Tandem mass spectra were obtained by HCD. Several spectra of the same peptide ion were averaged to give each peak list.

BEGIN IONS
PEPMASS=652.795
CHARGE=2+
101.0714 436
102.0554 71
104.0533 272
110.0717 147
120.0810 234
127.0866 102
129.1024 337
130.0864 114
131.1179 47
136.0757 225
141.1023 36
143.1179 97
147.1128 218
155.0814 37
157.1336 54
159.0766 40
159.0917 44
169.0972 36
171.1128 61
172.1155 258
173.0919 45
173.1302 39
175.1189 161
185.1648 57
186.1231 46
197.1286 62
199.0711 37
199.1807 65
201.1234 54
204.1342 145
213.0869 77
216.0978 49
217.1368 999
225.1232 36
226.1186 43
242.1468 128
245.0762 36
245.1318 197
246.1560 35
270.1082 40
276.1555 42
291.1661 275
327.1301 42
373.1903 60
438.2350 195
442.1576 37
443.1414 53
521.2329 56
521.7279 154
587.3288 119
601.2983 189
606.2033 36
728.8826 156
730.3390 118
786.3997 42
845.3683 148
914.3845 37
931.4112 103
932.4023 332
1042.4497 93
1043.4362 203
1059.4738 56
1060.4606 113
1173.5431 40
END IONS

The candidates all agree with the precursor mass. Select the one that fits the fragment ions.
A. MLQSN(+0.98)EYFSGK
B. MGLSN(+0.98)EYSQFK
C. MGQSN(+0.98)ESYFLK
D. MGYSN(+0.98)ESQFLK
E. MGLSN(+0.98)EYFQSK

The answer is A. Matched b and y ions: 12 for A, 2 for B, 3 for C, 2 for D and 2 for E.

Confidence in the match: almost certain
Ion assignments:
* 147.1128 = y1+
* 204.1342 = y2+
* 291.1661 = y3+
* 438.2350 = y4+
* 601.2983 = y5+
* 730.3390 = y6+
* 845.3683 = y7+
* 932.4023 = y8+
* 1060.4606 = y9+
* 1173.5431 = y10+
* 245.1318 = b2+
* 373.1903 = b3+
* 129.1024 = y1-H2O+
* 130.0864 = y1-NH3+
* 186.1231 = y2-H2O+
* 914.3845 = y8-H2O+
* 1042.4497 = y9-H2O+
* 1043.4362 = y9-NH3+
* 521.7279 = y9-H2O++
* 217.1368 = a2+
* 216.0978 = internal QS
* 242.1468 = internal LQ
* 245.0762 = internal N(+0.98)E
* 101.0714 = imm Q
* 102.0554 = imm E
* 104.0533 = imm M
* 120.0810 = imm F
* 136.0757 = imm Y